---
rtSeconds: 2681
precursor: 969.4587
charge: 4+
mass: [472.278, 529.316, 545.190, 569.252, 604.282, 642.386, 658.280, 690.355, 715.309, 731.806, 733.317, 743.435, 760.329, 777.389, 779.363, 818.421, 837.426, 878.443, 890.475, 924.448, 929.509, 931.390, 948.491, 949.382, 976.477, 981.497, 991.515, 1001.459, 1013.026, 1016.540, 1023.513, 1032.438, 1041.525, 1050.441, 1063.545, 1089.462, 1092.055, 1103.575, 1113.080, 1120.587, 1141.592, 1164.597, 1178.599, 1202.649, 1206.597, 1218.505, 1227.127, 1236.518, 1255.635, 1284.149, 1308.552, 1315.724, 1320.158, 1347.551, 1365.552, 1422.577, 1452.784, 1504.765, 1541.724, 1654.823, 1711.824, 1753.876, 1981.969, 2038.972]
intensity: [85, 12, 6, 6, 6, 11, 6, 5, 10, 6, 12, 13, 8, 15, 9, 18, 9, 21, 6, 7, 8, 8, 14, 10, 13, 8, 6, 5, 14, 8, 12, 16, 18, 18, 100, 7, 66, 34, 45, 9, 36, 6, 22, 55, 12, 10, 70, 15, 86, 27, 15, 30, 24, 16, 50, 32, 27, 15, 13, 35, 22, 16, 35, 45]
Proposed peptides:
- EMSK[+57.0215]AESETGEEGPMVTESDIQHIVSSWTGIPVEK (40%)
- E[+57.0215]MSKAESETGEEGPMVTESDIQHIVSSWTGIPVEK (15%)
- EM[+57.0215]SKAESETGEEGPMVTESDIQHIVSSWTGIPVEK (10%)
- something unlisted (35%)
The doubt is over which residue is modified.
Peaks accounted for for the first candidate: {"472.278": "y4+", "642.386": "y6+", "743.435": "y7+", "929.509": "y8+", "1016.540": "y9+", "1103.575": "y10+", "1202.649": "y11+", "1315.724": "y12+", "1452.784": "y13+", "948.491": "y17++", "1013.026": "y18++", "1063.545": "y19++", "1113.080": "y20++", "1178.599": "y21++", "1227.127": "y22++", "818.421": "y22+++", "1255.635": "y23++", "837.426": "y23+++", "1320.158": "y24++", "604.282": "b5+", "733.317": "b6+", "949.382": "b8+", "1050.441": "b9+", "1236.518": "b11+", "1365.552": "b12+", "1422.577": "b13+", "760.329": "b14++", "715.309": "b6-H2O+", "931.390": "b8-H2O+", "1032.438": "b9-H2O+", "1089.462": "b10-H2O+", "1218.505": "b11-H2O+", "1347.551": "b12-H2O+"}

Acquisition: Species: Arabidopsis thaliana. Experimental condition: material: rosette leaf, StrepTactin affinity eluate. The digest was prepared with trypsin. Recorded on Q Exactive.